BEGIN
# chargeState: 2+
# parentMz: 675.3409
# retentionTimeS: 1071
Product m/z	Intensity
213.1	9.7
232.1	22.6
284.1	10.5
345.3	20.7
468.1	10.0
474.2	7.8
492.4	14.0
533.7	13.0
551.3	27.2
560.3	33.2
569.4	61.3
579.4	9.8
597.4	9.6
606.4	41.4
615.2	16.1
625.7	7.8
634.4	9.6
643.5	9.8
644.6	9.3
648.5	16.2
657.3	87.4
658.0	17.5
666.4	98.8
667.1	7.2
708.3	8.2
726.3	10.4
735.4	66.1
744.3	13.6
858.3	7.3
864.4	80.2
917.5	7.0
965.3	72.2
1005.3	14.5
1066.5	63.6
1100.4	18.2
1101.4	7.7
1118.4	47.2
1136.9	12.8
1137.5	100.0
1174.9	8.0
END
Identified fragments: 213.1 [b2], 232.1 [y2], 284.1 [b3], 345.3 [y3], 468.1 [b5-H2O], 492.4 [y4], 533.7 [y9++], 569.4 [y10++], 597.4 [b6-H2O], 606.4 [y5], 615.2 [b6], 625.7 [y11++], 666.4 [precursor-H2O++], 667.1 [precursor-NH3++], 726.3 [b7-H2O], 735.4 [y6], 744.3 [b7], 858.3 [b8], 864.4 [y7], 965.3 [y8], 1005.3 [b9], 1066.5 [y9], 1100.4 [b10-H2O], 1118.4 [b10], 1137.5 [y10]
Candidates:
  VIATTEENM[Oxidation]IGR, firm
Chemical formula: C55H96N16O21S | Theoretical neutral mass: 1348.6657 Da | Mass error: +1.2 ppm | Intensity explained: 75% | Backbone bonds with an ion: 10 of 11 | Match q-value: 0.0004 | Species: Anaerotignum neopropionicum | Neutral mass: 1348.667 Da | Order not fixed by the main ion series: G11-R12

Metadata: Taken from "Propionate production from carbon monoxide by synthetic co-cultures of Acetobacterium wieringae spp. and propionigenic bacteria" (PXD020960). The study's record names Acetobacterium wieringae and Anaerotignum neopropionicum DSM 3847. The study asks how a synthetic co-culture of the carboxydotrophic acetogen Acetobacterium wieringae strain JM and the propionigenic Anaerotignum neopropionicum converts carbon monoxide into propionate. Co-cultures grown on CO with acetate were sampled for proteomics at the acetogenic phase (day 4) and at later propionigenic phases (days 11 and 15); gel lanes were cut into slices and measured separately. Recorded for this sample: strain: Acetobacterium wieringae strain JM + Anaerotignum neopropionicum DSM 3847; material: cell pellet; treatment: carbon monoxide with 20 mM acetate; medium: basal medium with 1 mM formate, 0.1 g/L yeast extract, 20 mM acetate, CO/N2/CO2 (50:30:20) headspace; time: day 15; extract: SDS lysate, in-gel trypsin digest; fraction: gel slice 2. Protease: trypsin. Mass spectrometer LTQ Orbitrap, fragmentation CID. Expect fragment mass errors of up to 0.5 m/z.